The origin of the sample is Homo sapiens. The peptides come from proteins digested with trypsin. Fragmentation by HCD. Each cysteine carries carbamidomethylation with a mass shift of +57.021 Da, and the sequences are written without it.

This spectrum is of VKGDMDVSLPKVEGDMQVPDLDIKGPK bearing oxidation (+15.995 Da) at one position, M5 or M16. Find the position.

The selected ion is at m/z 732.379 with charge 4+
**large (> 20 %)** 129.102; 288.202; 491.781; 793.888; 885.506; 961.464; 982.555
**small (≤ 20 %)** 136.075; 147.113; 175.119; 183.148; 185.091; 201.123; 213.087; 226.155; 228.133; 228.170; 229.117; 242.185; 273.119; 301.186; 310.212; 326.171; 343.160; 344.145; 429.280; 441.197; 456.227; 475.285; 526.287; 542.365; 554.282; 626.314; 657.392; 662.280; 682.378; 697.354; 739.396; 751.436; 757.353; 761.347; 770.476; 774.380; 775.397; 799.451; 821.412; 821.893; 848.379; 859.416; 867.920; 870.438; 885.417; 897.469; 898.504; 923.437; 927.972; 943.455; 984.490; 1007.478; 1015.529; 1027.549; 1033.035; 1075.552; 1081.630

Putting the modification on M5 matches b6+ at 662.280, b15++ at 793.888 and b9+ at 961.464; putting it on M16 does not. The site is M5, that is, VKGDM[Oxidation]DVSLPKVEGDMQVPDLDIKGPK.

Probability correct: 99%
Peak labels: 129.102 is y1-H2O+ | 147.113 is y1+ | 185.091 is internal PD-CO | 201.123 is internal SL | 213.087 is internal PD | 226.155 is y2-H2O+ | 228.133 is internal QV | 228.170 is b2+ | 229.117 is internal VE | 242.185 is internal IK | 301.186 is y3+ | 326.171 is internal PDL | 344.145 is internal DLD | 429.280 is y4+ | 441.197 is internal PDLD | 456.227 is internal MQVP | 491.781 is y9++ | 542.365 is y5+ | 554.282 is internal PDLDI | 626.314 is internal PKVEGD | 657.392 is y6+ | 662.280 is b6+ | 682.378 is internal PDLDIK | 697.354 is b7-CH4SO+ | 761.347 is b7+ | 770.476 is y7+ | 793.888 is b15++ | 821.412 is y15++ | 848.379 is b8+ | 859.416 is b16++ | 885.506 is y8+ | 897.469 is b9-CH4SO+ | 923.437 is b17++ | 943.455 is b9-H2O+ | 961.464 is b9+ | 982.555 is y9+ | 1081.630 is y10+